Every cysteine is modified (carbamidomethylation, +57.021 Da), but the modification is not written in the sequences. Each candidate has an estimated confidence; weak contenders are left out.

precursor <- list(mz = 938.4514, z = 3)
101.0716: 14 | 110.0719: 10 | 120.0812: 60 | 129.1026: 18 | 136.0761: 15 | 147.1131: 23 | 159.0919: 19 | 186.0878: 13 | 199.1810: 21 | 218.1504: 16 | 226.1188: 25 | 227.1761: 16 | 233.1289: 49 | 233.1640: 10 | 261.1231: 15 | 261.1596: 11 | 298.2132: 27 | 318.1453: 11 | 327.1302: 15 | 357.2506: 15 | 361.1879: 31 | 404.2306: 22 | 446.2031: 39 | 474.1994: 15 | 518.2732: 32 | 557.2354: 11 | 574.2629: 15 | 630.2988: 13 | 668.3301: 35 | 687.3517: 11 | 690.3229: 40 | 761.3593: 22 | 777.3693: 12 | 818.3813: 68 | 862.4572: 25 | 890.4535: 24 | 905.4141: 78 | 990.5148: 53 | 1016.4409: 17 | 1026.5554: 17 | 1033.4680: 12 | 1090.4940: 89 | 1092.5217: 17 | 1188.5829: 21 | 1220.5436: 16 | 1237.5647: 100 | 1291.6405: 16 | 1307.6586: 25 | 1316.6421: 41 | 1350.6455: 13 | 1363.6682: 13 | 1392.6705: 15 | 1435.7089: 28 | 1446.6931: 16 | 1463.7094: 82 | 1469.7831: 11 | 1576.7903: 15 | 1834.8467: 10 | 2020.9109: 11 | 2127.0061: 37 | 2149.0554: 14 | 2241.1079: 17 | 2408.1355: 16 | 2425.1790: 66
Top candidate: AGPYGQIFRPDNFIFGQSGAGN(+0.98)NWAK
Certainty: fairly high, 95%
Error: -1.2 ppm
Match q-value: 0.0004
Protein: Tubulin beta chain (TB927.1.2330, Q4GYY6)
Location: 78-103
Protein's organism: Trypanosoma brucei
Stretches of unproven order: A1-P3, F8-R9, P10-N12, G21-N22
Fragment annotation: 101.0716 [a2], 120.0812 [imm. F], 129.1026 [y1-H2O], 136.0761 [imm. Y], 147.1131 [y1], 159.0919 [imm. W], 186.0878 [int GQ], 218.1504 [y2], 226.1188 [b3], 233.1289 [int PY-CO], 233.1640 [int IF-CO], 261.1231 [int PY], 261.1596 [int IF], 318.1453 [int GPY], 327.1302 [int PDN], 404.2306 [y3], 446.2031 [b5], 474.1994 [int PDNF], 518.2732 [y4], 557.2354 [b6-NH3], 574.2629 [b6], 687.3517 [b7], 690.3229 [y6], 761.3593 [y7], 818.3813 [y8], 905.4141 [y9], 990.5148 [b9], 1016.4409 [y10-NH3], 1033.4680 [y10], 1090.4940 [y11], 1220.5436 [y12-NH3], 1237.5647 [y12], 1316.6421 [b12], 1350.6455 [y13], 1435.7089 [a13], 1446.6931 [b13-NH3], 1463.7094 [b13], 1576.7903 [b14], 2127.0061 [y19], 2408.1355 [y22-NH3], 2425.1790 [y22]

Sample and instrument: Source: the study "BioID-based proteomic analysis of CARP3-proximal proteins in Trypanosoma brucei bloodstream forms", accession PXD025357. This one is from Trypanosoma brucei. The sample: material: cells; time: bloodstream form. Digestion: trypsin. Acquisition instrument: Q Exactive. Note that fragments of known charge are reported as if singly charged.